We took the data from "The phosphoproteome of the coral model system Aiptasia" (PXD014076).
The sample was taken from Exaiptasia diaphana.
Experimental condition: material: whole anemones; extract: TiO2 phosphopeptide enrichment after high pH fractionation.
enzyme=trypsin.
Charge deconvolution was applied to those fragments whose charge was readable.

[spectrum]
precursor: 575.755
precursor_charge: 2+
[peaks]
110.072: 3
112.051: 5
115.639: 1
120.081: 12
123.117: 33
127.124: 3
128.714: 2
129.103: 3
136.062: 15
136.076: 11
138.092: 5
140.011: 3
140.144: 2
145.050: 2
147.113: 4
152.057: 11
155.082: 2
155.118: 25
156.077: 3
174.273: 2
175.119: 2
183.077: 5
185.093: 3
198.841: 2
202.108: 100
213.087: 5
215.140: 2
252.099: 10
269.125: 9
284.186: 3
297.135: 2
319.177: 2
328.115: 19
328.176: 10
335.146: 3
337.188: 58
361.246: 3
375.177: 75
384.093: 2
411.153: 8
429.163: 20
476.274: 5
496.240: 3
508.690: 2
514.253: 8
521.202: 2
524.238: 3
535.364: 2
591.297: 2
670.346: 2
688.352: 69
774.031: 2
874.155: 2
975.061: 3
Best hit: [-17.0265]-QAS[+79.9663]IPDDTLK - secure
PTMs: cyclisation to pyroglutamate on the N-terminus and phosphorylation on S3 | Formula: C46H76N11O21P | Matched intensity: 18% | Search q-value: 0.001 | From protein: Tumor susceptibility protein 101 (A0A913XNU2) | Location: 248-257 | Organism: Exaiptasia diaphana | Observed mass: 1149.495 Da
Ions assigned: y1-H2O (129.10), y1 (147.11), a2 (155.08), b2 (183.08), b3-H3PO4 (252.10), y3 (361.25), y4 (476.27), y5 (591.30), y6-H2O (670.35), y6 (688.35)